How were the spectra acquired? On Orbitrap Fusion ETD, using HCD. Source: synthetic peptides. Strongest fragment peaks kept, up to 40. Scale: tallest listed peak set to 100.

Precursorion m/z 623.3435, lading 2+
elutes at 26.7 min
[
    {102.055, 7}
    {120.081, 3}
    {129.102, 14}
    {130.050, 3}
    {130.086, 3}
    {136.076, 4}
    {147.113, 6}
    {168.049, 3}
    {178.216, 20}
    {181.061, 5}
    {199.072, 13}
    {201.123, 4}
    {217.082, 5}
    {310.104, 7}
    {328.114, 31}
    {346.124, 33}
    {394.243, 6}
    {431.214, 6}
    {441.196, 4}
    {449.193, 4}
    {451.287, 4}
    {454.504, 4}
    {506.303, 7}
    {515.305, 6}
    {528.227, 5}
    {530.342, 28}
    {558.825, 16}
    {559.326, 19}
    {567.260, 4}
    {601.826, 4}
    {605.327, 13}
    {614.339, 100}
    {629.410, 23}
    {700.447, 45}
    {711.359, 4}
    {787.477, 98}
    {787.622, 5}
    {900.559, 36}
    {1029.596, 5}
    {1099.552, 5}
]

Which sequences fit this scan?
ESELSAVNRLK
Match confidence: confident
Not ruled out: none in contention

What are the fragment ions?
614.339 [precursor-H2O++]; 787.477 [y7]; 700.447 [y6]; 900.559 [y8]; 346.124 [b3]; 328.114 [b3-H2O]; 530.342 [y4]; 629.410 [y5]; 559.326 [y10++ isotope]; 558.825 [y10++]; 129.102 [y1-H2O]; 199.072 [b2-H2O]; 506.303 [y9-H2O++]; 102.055 [a1]; 515.305 [y9++]; 147.113 [y1]; 394.243 [y7++]; 528.227 [b5-H2O]; 1029.596 [y9]; 217.082 [b2]; 441.196 [b4-H2O]; 201.123 [int. LS]; 130.086 [y1-NH3]

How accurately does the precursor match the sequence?
m/z calculated: 623.3435. Resulting error: 0.0 ppm.

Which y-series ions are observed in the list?
y1, y4, y5, y6, y7, y8, y9 and y10.